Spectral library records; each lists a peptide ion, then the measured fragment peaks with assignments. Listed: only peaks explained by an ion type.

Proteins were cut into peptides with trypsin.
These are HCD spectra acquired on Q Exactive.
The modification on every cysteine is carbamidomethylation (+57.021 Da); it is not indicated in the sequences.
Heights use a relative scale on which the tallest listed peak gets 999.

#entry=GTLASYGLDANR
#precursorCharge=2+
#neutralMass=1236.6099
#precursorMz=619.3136
mz | Height | Annotation
86.097 | 999 | imm L/I
87.056 | 59 | imm N
88.040 | 49 | imm D
131.082 | 46 | a2
136.076 | 286 | imm Y
141.066 | 57 | b2-H2O
143.118 | 50 | GL-CO internal
157.133 | 115 | LA-CO internal
158.092 | 63 | y1-NH3
159.076 | 109 | b2
171.113 | 39 | GL internal
175.119 | 177 | y1
185.128 | 95 | LA internal
187.071 | 42 | DA internal
187.144 | 55 | TL-CO internal
201.123 | 63 | LD-CO internal
215.139 | 40 | TL internal
229.118 | 31 | LD internal
254.150 | 367 | b3-H2O
272.137 | 29 | y2-NH3
272.160 | 122 | b3
315.202 | 29 | a4
343.198 | 29 | b4
360.198 | 206 | y3
475.226 | 83 | y4
588.309 | 50 | y5
645.331 | 266 | y6
808.394 | 156 | y7
895.426 | 290 | y8
966.464 | 138 | y9
END
Estimated confidence: confident, 99%